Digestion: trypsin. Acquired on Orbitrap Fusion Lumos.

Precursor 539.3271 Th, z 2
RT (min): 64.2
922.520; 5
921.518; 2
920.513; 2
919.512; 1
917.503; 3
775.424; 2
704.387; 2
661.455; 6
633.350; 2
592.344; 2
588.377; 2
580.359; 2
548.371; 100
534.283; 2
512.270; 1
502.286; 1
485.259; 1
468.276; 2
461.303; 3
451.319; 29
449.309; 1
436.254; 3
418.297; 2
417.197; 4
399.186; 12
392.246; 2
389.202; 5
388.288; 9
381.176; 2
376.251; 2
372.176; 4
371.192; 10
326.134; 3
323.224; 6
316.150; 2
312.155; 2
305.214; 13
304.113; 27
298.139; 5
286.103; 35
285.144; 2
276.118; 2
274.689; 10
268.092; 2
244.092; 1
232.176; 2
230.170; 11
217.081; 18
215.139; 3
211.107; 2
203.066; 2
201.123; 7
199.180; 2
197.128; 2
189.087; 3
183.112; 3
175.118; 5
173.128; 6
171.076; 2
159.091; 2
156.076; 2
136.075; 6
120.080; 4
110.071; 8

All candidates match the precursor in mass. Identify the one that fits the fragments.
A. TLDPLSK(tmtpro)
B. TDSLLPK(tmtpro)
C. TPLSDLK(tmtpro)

Option B. Matched b and y ions: 2 for A, 6 for B and 1 for C.

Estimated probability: 95%
What each peak is: SL-CO internal at 173.128; SL-H2O internal at 183.112; a2 at 189.087; SL internal at 201.123; DS internal at 203.066; b2 at 217.081; a3 at 276.118; b3-H2O at 286.103; DSL-H2O internal at 298.139; b3 at 304.113; cleaved tag at 305.214; DSL internal at 316.150; a4 at 389.202; b4-H2O at 399.186; b4 at 417.197; y1 at 451.319; b5-H2O at 512.270; y2 at 548.371; y3 at 661.455